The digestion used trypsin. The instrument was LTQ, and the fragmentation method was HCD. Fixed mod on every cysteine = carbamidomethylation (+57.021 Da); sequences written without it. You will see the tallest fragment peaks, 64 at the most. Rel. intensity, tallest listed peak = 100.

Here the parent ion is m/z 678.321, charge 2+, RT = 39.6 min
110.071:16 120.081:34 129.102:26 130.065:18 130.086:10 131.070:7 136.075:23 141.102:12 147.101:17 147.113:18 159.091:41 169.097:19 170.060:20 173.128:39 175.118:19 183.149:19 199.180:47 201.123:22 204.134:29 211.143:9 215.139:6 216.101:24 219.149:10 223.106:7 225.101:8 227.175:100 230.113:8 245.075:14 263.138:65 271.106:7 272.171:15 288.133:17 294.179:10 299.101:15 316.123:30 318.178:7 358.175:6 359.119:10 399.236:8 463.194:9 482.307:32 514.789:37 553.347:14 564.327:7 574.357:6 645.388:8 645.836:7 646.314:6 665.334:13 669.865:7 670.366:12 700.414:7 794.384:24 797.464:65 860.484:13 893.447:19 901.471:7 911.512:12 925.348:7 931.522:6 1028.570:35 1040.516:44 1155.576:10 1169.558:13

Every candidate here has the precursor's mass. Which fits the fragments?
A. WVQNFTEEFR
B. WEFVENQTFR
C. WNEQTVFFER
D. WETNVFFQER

B

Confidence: 0.99
Peak assignments: 120.081 (Imm-F) | 159.091 (Imm-W) | 175.118 (y1) | 288.133 (a2) | 463.194 (b3) | 665.334 (y5) | 794.384 (y6) | 893.447 (y7) | 1040.516 (y8) | 1169.558 (y9)